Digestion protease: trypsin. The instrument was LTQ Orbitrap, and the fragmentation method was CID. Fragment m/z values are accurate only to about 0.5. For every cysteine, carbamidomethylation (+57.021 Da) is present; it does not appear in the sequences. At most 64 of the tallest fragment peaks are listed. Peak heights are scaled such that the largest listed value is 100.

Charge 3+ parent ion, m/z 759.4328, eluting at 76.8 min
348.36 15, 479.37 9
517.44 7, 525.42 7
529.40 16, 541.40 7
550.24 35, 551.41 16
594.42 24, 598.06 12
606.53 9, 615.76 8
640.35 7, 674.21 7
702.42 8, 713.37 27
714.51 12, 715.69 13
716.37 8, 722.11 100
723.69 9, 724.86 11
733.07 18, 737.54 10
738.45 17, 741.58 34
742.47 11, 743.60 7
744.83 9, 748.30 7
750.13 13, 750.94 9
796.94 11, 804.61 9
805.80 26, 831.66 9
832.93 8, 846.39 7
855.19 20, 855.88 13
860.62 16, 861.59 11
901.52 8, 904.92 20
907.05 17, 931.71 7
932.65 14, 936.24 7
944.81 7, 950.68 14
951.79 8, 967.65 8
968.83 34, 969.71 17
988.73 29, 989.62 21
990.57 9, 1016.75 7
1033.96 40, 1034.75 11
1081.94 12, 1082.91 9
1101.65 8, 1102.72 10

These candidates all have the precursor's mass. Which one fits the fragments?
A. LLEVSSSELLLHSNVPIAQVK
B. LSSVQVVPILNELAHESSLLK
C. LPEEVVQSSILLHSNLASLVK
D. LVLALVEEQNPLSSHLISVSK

Option C, LPEEVVQSSILLHSNLASLVK. Totals of matched b and y ions: 3 for A, 3 for B, 13 for C and 3 for D.

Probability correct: 99%
Peak identities: {"722.11": "y20+++", "1033.96": "y19++", "550.24": "b5-H2O", "968.83": "y18++ or y9", "741.58": "y14++", "805.80": "y15++", "904.92": "y17++", "855.19": "y16++", "907.05": "b17-H2O++", "551.41": "b5-H2O iso1", "950.68": "b18-H2O++ or y9-H2O", "598.06": "y11++", "723.69": "b13++", "831.66": "y8", "541.40": "y10++", "517.44": "y5"}